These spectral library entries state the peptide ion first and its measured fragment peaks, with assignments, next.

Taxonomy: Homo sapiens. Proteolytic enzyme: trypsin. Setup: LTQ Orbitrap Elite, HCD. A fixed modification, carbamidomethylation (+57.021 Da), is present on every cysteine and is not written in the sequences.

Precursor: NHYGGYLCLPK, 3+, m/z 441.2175
120.08 [25]
123.12 [3]
129.10 [33] y1-H2O
130.06 [6]
130.09 [12] y1-NH3
133.04 [10] immonium C(cam)
136.08 [100] immonium Y
147.11 [21] y1
155.12 [4]
159.09 [4]
199.11 [5]
226.16 [12] y2-H2O
227.10 [15]
235.08 [10] b2-NH3
244.14 [4]
244.17 [75] y2
246.13 [15] int. LC-CO
252.11 [38] b2
257.10 [3]
260.20 [4]
273.13 [7]
274.12 [12] int. LC
296.20 [4]
300.19 [5]
332.65 [5]
334.73 [13]
340.19 [7]
357.25 [9] y3
360.72 [4]
370.15 [4]
377.22 [6]
391.21 [12]
415.17 [13] b3
450.75 [19]
450.83 [4]
464.26 [4]
464.75 [17]
472.19 [5] b4
512.19 [10] b5-NH3
517.28 [35] y4
522.27 [4]
529.21 [32] b5
532.28 [25]
546.28 [10]
567.80 [10]
573.31 [4]
582.30 [4]
599.38 [7]
630.37 [17] y5
635.35 [10]
647.26 [4]
664.28 [14] a6
675.26 [4] b6-NH3
692.28 [26] b6
Assignment confidence: high, 99%

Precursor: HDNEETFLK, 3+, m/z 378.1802
120.08 [76] immonium F
129.10 [59] y1-H2O
130.05 [20]
130.09 [61] y1-NH3
138.07 [5]
140.07 [6]
147.10 [5]
147.11 [100] y1
181.11 [7]
185.09 [4]
195.08 [4]
203.08 [29]
203.12 [4]
213.09 [6]
217.14 [7]
221.13 [49] int. TF-CO
233.16 [18]
235.08 [7] b2-H2O
241.08 [6]
242.19 [10] y2-H2O
249.12 [39] int. TF
252.11 [13]
253.06 [4]
253.09 [75] b2
258.60 [38]
260.20 [81] y2
260.23 [4]
270.12 [4]
281.60 [5]
304.10 [7]
314.15 [7]
323.11 [5]
328.11 [5]
342.14 [6]
349.13 [89] b3-H2O
350.11 [20]
351.50 [4]
354.49 [4]
360.16 [8]
362.21 [4] int. TFL
367.14 [80] b3
396.65 [6]
405.16 [4]
405.66 [5]
407.26 [45] y3
414.17 [12]
443.19 [7]
468.18 [26] a4
478.17 [25] b4-H2O
479.15 [22] b4-NH3
496.18 [96] b4
496.27 [4]
508.31 [69] y4
556.31 [12]
580.19 [4]
601.33 [7]
607.21 [4] b5-H2O
608.19 [7] b5-NH3
619.35 [17] y5-H2O
620.34 [6]
625.22 [14] b5
637.35 [8] y5
673.22 [6]
708.24 [5]
Assignment confidence: high, 99%